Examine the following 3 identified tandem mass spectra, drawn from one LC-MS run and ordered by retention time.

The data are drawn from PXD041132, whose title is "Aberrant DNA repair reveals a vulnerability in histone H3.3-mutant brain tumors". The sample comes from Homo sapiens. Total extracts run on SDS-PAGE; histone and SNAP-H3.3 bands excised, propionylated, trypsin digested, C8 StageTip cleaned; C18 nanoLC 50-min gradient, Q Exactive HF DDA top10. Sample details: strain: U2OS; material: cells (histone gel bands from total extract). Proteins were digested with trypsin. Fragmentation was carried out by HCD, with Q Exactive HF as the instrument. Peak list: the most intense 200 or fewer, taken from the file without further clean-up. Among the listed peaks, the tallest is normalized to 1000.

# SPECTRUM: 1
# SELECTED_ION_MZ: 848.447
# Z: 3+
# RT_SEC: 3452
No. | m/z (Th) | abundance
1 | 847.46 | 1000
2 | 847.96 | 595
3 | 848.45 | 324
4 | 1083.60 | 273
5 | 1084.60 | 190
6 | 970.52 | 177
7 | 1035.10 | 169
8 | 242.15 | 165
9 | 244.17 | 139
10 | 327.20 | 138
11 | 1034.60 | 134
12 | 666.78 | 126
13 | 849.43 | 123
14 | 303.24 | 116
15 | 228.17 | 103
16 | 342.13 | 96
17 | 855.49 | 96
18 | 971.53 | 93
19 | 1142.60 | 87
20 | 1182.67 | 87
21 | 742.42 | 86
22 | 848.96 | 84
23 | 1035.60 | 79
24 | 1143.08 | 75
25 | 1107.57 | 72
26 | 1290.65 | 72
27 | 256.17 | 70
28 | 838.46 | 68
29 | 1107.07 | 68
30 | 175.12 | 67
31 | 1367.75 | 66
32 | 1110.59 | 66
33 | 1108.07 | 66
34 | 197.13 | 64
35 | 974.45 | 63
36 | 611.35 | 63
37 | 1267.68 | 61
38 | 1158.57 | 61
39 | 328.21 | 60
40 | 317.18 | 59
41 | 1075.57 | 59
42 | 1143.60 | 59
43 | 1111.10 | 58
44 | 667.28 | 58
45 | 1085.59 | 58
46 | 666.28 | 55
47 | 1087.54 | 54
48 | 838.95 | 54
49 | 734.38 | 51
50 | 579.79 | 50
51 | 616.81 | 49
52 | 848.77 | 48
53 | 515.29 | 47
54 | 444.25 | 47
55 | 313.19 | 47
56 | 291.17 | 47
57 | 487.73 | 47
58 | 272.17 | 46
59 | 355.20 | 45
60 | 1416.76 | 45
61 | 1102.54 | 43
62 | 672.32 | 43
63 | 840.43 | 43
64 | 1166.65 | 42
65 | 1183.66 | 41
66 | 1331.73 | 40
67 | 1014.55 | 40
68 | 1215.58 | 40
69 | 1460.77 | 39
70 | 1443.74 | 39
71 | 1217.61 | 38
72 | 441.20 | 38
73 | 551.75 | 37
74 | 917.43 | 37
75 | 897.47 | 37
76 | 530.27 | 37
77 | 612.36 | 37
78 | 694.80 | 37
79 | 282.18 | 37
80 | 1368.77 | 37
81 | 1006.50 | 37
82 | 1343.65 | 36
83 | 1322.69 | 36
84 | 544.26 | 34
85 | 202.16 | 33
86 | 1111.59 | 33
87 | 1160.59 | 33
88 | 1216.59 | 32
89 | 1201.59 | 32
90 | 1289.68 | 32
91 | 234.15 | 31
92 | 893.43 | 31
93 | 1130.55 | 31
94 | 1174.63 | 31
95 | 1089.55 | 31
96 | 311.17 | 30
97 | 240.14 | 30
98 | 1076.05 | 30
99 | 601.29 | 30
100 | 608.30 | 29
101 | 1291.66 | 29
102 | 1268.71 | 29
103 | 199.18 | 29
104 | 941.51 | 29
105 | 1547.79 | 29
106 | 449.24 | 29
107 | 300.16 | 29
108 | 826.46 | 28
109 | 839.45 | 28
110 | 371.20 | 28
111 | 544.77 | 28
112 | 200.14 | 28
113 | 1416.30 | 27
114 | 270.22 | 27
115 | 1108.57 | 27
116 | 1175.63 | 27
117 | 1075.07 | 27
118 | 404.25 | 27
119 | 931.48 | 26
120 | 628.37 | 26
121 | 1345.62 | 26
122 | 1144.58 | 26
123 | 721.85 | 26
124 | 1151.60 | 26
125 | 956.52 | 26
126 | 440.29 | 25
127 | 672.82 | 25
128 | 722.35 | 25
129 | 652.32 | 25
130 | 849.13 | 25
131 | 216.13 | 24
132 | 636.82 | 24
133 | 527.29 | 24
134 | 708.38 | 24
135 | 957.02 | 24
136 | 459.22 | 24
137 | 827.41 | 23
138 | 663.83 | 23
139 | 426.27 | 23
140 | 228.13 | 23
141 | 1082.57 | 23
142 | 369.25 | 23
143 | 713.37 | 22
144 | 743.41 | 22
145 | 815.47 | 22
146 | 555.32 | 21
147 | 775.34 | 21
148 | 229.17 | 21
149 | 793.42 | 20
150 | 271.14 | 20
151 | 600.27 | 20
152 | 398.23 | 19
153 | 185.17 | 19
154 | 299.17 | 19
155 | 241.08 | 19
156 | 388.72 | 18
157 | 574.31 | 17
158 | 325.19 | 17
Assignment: AAVAGEDGRM[Oxidation]IASQVVDINLAAEPK via the M+2 peak (0.90)
Bond coverage: 13 of 24
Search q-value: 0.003
Neutral mass: 2542.319 Da (M+2 peak)
Ion assignments: {"228.13": "internal VAG", "242.15": "b3", "244.17": "y2", "256.17": "internal LAA", "299.17": "internal NLA", "313.19": "b4", "327.20": "internal QVV", "328.21": "internal QVV iso1", "355.20": "y3-18", "444.25": "y4", "487.73": "b10^2", "515.29": "y5", "544.26": "b11^2", "579.79": "b12^2", "611.35": "y6-17", "612.36": "y6-17 iso1", "628.37": "y6", "742.42": "y7", "827.41": "b9", "838.46": "y8-17", "855.49": "y8", "970.52": "y9", "974.45": "b10", "1076.05": "b22-18^2", "1087.54": "b11", "1158.57": "b12"}

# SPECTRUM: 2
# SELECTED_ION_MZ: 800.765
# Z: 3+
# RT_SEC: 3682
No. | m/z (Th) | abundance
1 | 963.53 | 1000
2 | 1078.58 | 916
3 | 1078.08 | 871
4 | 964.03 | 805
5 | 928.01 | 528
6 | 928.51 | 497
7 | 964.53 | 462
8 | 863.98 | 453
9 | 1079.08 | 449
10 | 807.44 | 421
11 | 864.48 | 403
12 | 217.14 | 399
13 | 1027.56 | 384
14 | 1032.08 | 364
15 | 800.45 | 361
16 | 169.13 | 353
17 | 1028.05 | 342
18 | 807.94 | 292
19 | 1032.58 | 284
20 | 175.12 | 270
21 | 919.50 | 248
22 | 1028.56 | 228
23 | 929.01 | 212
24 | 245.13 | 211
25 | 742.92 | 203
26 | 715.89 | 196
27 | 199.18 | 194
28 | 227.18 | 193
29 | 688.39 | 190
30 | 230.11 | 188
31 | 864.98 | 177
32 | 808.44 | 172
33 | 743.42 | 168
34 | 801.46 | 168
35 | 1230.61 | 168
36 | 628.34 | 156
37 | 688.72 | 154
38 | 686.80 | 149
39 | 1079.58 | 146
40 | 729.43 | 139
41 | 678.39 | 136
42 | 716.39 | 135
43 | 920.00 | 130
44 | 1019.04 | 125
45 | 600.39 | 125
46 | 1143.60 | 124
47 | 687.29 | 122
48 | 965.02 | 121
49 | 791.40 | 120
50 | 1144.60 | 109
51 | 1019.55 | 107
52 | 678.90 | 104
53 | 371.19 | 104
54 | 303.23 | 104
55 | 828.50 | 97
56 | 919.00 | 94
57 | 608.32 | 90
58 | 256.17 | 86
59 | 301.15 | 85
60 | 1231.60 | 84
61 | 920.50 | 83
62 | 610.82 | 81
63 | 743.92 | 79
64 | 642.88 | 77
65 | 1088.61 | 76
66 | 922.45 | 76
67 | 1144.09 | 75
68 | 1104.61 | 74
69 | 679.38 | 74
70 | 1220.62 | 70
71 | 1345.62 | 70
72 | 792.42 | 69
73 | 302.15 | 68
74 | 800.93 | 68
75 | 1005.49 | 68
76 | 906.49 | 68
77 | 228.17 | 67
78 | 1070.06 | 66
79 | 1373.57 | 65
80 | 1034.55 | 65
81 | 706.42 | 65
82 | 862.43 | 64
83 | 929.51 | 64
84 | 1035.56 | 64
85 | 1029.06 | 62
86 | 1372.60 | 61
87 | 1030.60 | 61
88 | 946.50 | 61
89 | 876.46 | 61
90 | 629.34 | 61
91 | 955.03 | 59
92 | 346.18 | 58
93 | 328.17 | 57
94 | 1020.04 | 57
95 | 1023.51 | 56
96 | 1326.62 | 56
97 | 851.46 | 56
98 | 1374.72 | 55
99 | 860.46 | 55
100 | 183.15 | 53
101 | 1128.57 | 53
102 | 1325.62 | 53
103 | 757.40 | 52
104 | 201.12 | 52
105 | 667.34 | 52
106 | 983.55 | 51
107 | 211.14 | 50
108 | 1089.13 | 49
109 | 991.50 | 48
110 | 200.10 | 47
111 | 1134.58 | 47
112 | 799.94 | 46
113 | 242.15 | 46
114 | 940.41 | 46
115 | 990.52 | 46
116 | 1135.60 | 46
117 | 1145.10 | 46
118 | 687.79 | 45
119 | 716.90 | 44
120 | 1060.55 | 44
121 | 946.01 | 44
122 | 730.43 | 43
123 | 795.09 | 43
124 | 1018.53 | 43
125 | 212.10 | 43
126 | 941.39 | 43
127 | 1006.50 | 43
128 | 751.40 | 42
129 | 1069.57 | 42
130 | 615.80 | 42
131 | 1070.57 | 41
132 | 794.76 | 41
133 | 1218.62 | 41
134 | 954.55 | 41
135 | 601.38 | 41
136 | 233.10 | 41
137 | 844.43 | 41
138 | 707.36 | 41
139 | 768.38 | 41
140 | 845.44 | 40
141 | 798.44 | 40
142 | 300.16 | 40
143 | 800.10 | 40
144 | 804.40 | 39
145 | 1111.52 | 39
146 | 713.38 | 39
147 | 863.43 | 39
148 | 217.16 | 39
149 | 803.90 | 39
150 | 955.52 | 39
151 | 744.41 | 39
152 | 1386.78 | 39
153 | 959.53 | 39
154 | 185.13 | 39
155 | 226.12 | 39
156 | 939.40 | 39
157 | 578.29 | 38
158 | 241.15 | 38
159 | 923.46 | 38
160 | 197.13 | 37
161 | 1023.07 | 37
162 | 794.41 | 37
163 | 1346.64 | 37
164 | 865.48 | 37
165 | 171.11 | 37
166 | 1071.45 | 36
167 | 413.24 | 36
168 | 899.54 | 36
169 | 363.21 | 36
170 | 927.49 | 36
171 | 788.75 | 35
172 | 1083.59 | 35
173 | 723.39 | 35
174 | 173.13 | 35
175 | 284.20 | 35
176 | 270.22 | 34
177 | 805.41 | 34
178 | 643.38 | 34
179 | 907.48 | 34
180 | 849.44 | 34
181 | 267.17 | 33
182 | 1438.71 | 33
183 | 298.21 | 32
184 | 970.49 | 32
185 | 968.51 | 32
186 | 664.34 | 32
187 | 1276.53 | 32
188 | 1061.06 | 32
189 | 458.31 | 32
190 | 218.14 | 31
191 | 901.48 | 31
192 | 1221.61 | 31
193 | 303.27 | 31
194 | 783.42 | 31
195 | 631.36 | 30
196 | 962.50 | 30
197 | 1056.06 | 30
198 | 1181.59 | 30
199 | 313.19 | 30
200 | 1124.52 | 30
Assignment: LMTQAQLEEATRQAVEAAK[Propionyl]VR via the M+1 peak (0.90)
Bond coverage: 16 of 20
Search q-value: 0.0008
Taxon: Homo sapiens
Neutral mass: 2399.273 Da (M+1 peak)
Ion assignments: {"171.11": "internal AV", "175.12": "y1", "200.10": "internal QA", "212.10": "internal TQ-18", "217.14": "a2", "218.14": "a2 iso1", "228.17": "internal AK[Propionyl]-28", "230.11": "internal TQ", "233.10": "internal MT", "242.15": "internal QL", "245.13": "b2", "256.17": "internal AK[Propionyl]", "284.20": "internal K[Propionyl]V", "300.16": "internal AVE", "301.15": "internal TQA", "313.19": "internal AQL", "328.17": "b3-18", "346.18": "b3", "371.19": "internal QLE", "458.31": "y3", "600.39": "y5", "642.88": "y11^2", "643.38": "y11^2 iso1", "678.39": "y12^2", "729.43": "y6", "730.43": "y6 iso1", "742.92": "y13^2", "743.42": "y13^2 iso1", "743.92": "y13^2 iso2", "798.44": "y14-18^2", "807.44": "y14^2", "807.94": "y14^2 iso1", "808.44": "y14^2 iso2", "828.50": "y7", "863.98": "y15^2", "864.48": "y15^2 iso1", "864.98": "y15^2 iso2", "865.48": "y15^2 iso3", "899.54": "y8", "919.00": "y16-18^2", "919.50": "y16-17^2", "920.00": "y16-17^2 iso1", "928.01": "y16^2", "928.51": "y16^2 iso1", "929.01": "y16^2 iso2", "929.51": "y16^2 iso3", "963.53": "y17^2", "964.03": "y17^2 iso1", "964.53": "y17^2 iso2", "1019.04": "y18-17^2", "1019.55": "y18-17^2 iso1", "1027.56": "y18^2", "1028.05": "y18^2 iso1", "1028.56": "y18^2 iso2", "1029.06": "y18^2 iso3", "1069.57": "y19-17^2", "1078.08": "y19^2", "1078.58": "y19^2 iso1", "1079.08": "y19^2 iso2", "1079.58": "y19^2 iso3", "1143.60": "y20^2"}

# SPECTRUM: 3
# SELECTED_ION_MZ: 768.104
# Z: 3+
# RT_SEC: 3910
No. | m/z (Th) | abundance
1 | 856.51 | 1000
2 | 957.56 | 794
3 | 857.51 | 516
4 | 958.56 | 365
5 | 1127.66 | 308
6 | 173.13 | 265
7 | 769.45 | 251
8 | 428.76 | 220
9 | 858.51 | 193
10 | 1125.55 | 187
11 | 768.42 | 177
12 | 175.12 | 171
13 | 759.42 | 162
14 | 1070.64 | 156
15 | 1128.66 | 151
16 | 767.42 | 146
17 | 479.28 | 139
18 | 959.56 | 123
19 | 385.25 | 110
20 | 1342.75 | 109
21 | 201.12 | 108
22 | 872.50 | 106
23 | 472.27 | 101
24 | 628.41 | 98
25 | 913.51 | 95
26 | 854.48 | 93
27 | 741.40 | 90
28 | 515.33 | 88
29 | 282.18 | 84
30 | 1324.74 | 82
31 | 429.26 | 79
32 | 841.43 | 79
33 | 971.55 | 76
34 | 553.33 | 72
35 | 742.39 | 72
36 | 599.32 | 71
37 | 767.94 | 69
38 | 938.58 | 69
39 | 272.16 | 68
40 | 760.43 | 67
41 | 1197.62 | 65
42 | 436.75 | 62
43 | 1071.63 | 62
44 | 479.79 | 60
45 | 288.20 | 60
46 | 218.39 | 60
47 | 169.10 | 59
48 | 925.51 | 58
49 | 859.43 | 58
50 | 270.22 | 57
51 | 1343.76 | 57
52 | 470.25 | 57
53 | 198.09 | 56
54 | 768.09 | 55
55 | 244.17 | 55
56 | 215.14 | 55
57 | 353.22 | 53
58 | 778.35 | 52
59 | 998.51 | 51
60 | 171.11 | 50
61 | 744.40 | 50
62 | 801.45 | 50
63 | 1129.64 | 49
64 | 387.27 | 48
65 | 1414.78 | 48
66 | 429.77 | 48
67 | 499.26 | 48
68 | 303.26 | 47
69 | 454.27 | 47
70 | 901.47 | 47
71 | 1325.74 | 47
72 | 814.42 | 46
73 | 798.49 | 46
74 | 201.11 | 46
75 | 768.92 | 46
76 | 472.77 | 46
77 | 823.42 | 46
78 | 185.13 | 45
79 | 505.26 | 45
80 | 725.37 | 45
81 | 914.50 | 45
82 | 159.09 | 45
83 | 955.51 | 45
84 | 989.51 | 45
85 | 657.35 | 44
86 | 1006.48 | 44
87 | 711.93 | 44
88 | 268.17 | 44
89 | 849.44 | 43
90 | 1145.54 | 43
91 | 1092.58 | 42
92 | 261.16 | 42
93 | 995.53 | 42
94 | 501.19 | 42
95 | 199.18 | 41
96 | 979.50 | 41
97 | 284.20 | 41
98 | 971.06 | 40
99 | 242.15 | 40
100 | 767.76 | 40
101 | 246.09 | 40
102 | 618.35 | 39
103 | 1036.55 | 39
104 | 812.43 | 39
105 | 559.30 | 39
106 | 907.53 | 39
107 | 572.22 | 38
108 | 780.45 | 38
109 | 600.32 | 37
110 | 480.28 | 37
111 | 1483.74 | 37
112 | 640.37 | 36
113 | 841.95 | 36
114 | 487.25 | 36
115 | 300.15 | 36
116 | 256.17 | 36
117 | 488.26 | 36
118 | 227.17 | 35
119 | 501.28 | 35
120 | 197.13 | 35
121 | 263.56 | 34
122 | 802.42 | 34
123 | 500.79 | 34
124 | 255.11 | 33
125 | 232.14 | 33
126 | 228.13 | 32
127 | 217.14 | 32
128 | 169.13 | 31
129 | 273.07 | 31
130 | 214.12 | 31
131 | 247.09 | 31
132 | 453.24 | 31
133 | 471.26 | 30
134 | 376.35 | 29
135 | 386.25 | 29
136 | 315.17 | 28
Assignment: TVK[Propionyl]SVGM[Oxidation]IAGGTGITPMLQVIR via the M+1 peak (0.90)
Bond coverage: 13 of 21
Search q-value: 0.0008
Taxon: Homo sapiens
Neutral mass: 2301.290 Da (M+1 peak)
Ion assignments: {"171.11": "internal GI", "173.13": "a2", "175.12": "y1", "185.13": "internal IA", "197.13": "internal IT-18", "201.12": "b2", "215.14": "internal IT", "228.13": "internal QV", "242.15": "internal LQ", "244.17": "internal K[Propionyl]S-28", "272.16": "internal K[Propionyl]S", "284.20": "internal VK[Propionyl]", "288.20": "y2", "385.25": "b3", "386.25": "b3 iso1", "387.27": "y3", "428.76": "y7^2", "429.26": "y7^2 iso1", "454.27": "b4-18", "470.25": "internal PMLQ", "471.26": "b9-18^2", "472.27": "b4", "479.28": "y8^2", "479.79": "y8^2 iso1", "515.33": "y4", "553.33": "b5-18", "628.41": "y5", "767.76": "prec^3", "768.09": "prec^3 iso1", "856.51": "y7", "857.51": "y7 iso1", "858.51": "y7 iso2", "957.56": "y8", "958.56": "y8 iso1", "1070.64": "y9", "1127.66": "y10", "1128.66": "y10 iso1", "1324.74": "y13-18", "1325.74": "y13-18 iso1", "1342.75": "y13", "1343.76": "y13 iso1"}